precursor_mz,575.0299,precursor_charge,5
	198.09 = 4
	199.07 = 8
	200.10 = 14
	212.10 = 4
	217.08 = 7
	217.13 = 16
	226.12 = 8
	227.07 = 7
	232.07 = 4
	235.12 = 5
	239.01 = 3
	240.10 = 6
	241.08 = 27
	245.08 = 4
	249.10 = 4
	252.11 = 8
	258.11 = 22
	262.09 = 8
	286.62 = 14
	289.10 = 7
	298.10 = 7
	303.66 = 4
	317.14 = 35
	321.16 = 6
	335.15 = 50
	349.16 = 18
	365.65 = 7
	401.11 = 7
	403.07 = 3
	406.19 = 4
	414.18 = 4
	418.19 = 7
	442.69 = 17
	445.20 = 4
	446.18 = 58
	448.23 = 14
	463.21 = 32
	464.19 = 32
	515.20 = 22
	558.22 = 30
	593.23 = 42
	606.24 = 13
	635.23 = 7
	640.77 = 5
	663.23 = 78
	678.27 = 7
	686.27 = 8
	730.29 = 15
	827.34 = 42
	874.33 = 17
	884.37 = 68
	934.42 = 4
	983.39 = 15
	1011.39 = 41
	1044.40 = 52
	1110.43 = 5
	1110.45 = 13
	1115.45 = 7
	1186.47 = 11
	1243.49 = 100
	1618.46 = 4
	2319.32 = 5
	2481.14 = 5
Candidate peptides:
* RC(+57.02)EC(+57.02)GPGGHVTC(+57.02)QEGAAC(+57.02)GPHEEC(+57.02)R, 99%
Monoisotopic mass: 2870.1160 Da
Precursor error: -1.0 ppm
Explained intensity: 77%
Bonds covered: 17 of 24
From protein: IgGFc-binding protein (FCGBP, Q9Y6R7)
Taxon: Homo sapiens
Annotated peaks: [(1243.49, "y(11)"), (663.23, "b(5)"), (884.37, "y(7)"), (446.18, "b(3)"), (1044.40, "y(8)"), (335.15, "y(2)"), (827.34, "y(6)"), (593.23, "y(4)"), (1011.39, "b(9)"), (317.14, "b(2)"), (464.19, "y(3)"), (558.22, "y(9)++"), (258.11, "int. QE"), (349.16, "int. PGGH"), (442.69, "y(7)++"), (874.33, "b(8)"), (730.29, "y(5)"), (983.39, "a(9)"), (200.10, "int. GAA"), (448.23, "int. PGGHV"), (1110.45, "b(10)"), (1186.47, "y(10)"), (262.09, "int. TC(+57.02)"), (686.27, "b(12)++"), (252.11, "int. GGH"), (365.65, "y(5)++"), (289.10, "int. C(+57.02)Q"), (418.19, "a(3)"), (240.10, "int. QE-H2O"), (235.12, "int. PH"), (232.07, "int. AC(+57.02)"), (414.18, "y(6)++"), (212.10, "int. GPG")]

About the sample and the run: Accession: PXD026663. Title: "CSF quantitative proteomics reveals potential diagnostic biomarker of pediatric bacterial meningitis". The sample under study is from Homo sapiens. Sample conditions: material: cerebrospinal fluid. Digestion protease: trypsin. Instrument | Q Exactive. Where isotope peaks gave a fragment's charge, it was converted to its singly charged m/z.